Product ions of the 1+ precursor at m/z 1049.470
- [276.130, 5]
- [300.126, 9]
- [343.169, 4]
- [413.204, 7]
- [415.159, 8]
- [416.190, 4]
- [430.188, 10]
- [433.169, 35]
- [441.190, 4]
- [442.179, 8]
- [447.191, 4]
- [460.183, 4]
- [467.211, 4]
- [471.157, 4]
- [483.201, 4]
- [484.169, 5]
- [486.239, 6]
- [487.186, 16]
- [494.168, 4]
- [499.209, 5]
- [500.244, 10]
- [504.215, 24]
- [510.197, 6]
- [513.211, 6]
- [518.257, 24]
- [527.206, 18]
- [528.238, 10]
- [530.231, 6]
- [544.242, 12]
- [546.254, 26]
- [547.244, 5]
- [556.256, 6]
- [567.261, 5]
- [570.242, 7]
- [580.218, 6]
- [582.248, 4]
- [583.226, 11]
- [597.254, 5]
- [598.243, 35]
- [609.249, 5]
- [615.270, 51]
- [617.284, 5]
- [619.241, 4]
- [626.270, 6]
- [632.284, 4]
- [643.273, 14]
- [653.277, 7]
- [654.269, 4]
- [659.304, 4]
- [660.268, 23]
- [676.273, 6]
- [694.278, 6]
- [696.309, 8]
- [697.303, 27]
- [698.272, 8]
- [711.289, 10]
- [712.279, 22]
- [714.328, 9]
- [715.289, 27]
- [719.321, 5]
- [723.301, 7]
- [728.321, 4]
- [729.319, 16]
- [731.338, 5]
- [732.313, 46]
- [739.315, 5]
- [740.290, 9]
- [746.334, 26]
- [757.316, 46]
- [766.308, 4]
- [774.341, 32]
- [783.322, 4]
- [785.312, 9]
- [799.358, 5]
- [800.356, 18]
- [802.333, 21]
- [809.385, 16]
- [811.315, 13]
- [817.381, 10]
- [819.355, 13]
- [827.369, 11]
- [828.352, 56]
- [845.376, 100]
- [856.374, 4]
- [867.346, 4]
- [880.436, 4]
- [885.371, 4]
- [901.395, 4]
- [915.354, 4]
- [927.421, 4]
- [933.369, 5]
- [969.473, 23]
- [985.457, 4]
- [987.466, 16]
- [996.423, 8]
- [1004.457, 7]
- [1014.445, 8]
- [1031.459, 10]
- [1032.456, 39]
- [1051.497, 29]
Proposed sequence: MVSDINNAW
How sure: 0.99
Runners-up: -
Formula: C45H68N12O15S
Matched intensity: 50%
Bonds covered: 6 of 8
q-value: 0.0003
Protein: Alpha-actinin-1 (ACTN1, P12814)
Protein positions: 360-368
Organism: Homo sapiens
Precursor neutral mass: 1048.463 Da
Residues the ladder does not order: M1-V2
Interpreted peaks: 276.13: y2; 300.13: NNA internal; 413.20: INNA internal; 415.16: b4-H2O; 430.19: SDIN internal; 433.17: b4; 487.19: y4-NH3; 504.22: y4; 518.26: a5; 528.24: b5-H2O; 546.25: b5; 617.28: y5; 643.27: b6-NH3; 714.33: y6-H2O; 715.29: y6-NH3; 732.31: y6; 746.33: a7; 757.32: b7-NH3; 774.34: b7; 802.33: y7-NH3; 817.38: a8; 819.36: y7; 827.37: b8-H2O; 828.35: b8-NH3; 845.38: b8; 901.40: y8-NH3; 1031.46: precursor-H2O; 1032.46: precursor-NH3

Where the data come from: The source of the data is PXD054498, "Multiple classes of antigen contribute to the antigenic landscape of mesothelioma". The sample originates from Homo sapiens. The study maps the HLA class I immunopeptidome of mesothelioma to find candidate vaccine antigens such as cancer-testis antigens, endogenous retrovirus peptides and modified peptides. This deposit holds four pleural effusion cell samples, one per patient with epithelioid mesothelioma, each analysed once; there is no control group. Sample conditions: material: pleural effusion cells; clinical group: epithelioid malignant pleural mesothelioma; extract: HLA class I peptides (W6/32 immunoprecipitation). Enzyme field: none; sample not digested. The measurements were made on Bruker Daltonics timsTOF series.